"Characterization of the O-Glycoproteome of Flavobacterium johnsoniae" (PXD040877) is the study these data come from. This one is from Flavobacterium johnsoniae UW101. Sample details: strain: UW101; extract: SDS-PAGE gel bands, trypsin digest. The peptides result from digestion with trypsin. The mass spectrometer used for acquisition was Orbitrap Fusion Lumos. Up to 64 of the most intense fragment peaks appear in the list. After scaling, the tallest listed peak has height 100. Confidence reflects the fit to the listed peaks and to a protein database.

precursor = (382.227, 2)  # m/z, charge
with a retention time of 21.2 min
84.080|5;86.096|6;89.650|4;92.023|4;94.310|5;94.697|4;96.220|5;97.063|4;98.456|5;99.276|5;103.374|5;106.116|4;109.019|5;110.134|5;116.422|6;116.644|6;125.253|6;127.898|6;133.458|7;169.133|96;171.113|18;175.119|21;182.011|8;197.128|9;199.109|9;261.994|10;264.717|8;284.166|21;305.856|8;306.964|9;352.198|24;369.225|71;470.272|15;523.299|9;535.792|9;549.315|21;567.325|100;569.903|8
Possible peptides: {"PVPTPPR": "95%"}
PTMs: none
Molecular formula: C35H58N10O9
Theoretical neutral mass: 762.4388 Da
Backbone bonds with an ion: 4 of 6
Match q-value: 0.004
Source protein: SprB (sprB, A1E5U5)
Protein positions: 609-615
Protein's organism: Flavobacterium johnsoniae
Residues whose order the peaks leave open: P1-V2
Fragment matches:
84.080|5 [?];86.096|6 [?];89.650|4 [?];92.023|4 [?];94.310|5 [?];94.697|4 [?];96.220|5 [?];97.063|4 [?];98.456|5 [?];99.276|5 [?];103.374|5 [?];106.116|4 [?];109.019|5 [?];110.134|5 [?];116.422|6 [?];116.644|6 [?];125.253|6 [?];127.898|6 [?];133.458|7 [?];169.133|96 [a2];171.113|18 [internal-PT-CO];175.119|21 [y1];182.011|8 [?];197.128|9 [b2];199.109|9 [internal-PT];261.994|10 [?];264.717|8 [?];284.166|21 [y5(2+)];305.856|8 [?];306.964|9 [?];352.198|24 [y3-NH3];369.225|71 [y3];470.272|15 [y4];523.299|9 [?];535.792|9 [?];549.315|21 [y5-H2O];567.325|100 [y5];569.903|8 [?]